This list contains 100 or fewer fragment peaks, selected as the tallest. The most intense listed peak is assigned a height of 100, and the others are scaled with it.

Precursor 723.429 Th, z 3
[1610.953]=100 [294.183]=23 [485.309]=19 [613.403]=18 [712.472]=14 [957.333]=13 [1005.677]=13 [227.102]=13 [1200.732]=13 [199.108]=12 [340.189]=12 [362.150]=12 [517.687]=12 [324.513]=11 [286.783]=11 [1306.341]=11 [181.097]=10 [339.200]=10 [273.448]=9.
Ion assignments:
mz,ion
181.097,b2-H2O
199.108,b2
227.102,internal-PE
294.183,b3-H2O
339.200,internal-PQI
340.189,internal-PEL
485.309,y4
613.403,y5
712.472,y6
1200.732,y10
1610.953,y14
Assignment: PTLFVPELAFDLLVKPQIK - 90%
Mods: none
Calculated mass: 2167.2657 Da
Intensity explained: 73%
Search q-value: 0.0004
Measured neutral mass: 2167.265 Da

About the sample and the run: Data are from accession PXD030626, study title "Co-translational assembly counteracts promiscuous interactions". The biological source of the sample is Saccharomyces cerevisiae. The sample: material: affinity pull-down eluate. The enzyme used for digestion was trypsin. Run on Orbitrap Fusion Lumos. Fragments with a clear isotope pattern were recalculated as singly charged ions.